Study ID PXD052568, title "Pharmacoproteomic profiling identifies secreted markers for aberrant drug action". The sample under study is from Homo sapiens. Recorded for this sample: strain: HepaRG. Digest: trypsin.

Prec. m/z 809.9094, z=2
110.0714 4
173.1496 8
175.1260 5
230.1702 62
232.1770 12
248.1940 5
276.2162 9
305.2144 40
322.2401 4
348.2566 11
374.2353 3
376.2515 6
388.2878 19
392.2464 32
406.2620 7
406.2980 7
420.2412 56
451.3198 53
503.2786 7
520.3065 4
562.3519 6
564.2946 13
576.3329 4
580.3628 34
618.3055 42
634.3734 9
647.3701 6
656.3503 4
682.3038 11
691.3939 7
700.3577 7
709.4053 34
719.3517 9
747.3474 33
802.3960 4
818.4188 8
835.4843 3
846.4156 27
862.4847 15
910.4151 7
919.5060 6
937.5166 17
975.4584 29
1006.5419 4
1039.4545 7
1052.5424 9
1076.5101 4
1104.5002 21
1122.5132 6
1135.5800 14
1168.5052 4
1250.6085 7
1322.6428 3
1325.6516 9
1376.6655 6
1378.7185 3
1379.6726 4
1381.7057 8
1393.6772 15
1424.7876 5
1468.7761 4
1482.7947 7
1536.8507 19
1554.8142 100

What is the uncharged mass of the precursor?
1617.804 Da, i.e. (m/z − 1.00728) × 2.

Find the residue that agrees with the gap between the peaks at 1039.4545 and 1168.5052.
Observed difference: 129.0507. Matching residue: glutamate (E). Residue mass: 129.0426.

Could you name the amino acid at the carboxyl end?
The residue is lysine (K).

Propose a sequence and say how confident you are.
[TMTpro]-DM[Oxidation]DEVEEK[TMTpro]
ID confidence: very strong

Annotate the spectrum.
y(1) 451.32
y(2) 580.36
y(3) 709.41
y(5) 937.52
y(6) 1052.54
b(1) 420.24
b(3) 682.30
b(5) 910.42
b(6) 1039.45
b(7) 1168.51
y(2)-H2O 562.35
y(3)-H2O 691.39
y(5)-H2O 919.51
y(7)-CH4SO 1135.58
b(2)-CH4SO 503.28
b(3)-CH4SO 618.31
b(4)-CH4SO 747.35
b(5)-CH4SO 846.42
b(6)-CH4SO 975.46
b(7)-CH4SO 1104.50
a(1) 392.25
whole tag 305.21